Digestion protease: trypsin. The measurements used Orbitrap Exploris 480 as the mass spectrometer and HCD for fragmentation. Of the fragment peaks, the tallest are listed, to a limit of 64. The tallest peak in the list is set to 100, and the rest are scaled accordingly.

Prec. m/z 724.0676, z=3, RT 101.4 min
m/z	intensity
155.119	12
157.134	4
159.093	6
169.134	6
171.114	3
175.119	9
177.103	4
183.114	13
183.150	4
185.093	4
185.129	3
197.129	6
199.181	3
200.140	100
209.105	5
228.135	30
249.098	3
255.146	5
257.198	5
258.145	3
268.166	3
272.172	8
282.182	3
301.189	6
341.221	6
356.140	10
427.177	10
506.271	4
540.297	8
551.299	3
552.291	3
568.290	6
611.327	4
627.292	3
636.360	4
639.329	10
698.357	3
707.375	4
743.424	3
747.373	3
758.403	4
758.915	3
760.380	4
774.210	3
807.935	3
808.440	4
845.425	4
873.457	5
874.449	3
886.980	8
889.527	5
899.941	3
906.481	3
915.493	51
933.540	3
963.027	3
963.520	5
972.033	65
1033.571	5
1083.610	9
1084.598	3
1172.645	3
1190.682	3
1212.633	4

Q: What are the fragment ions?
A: int(LG) at 171.114, y1 at 175.119, a2 at 200.140, b2 at 228.135, y2-NH3 at 255.146, int(GTV) at 258.145, y2 at 272.172, b3 at 341.221, y12++ at 758.403, y6 at 760.380, y13++ at 807.935, y13++ isotope at 808.440, y7 at 873.457, y15++ at 886.980, y16-H2O++ at 906.481, y16++ at 915.493, y17-H2O++ at 963.027, y17-NH3++ at 963.520, y17++ at 972.033, y9 at 1083.610, y10 at 1212.633

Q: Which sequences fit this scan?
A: NILGGTVFREPILC[Carbamidomethyl]QSIPR, firm

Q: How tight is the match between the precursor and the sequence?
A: The calculated value is m/z 724.0649, and the resulting error is +3.7 ppm.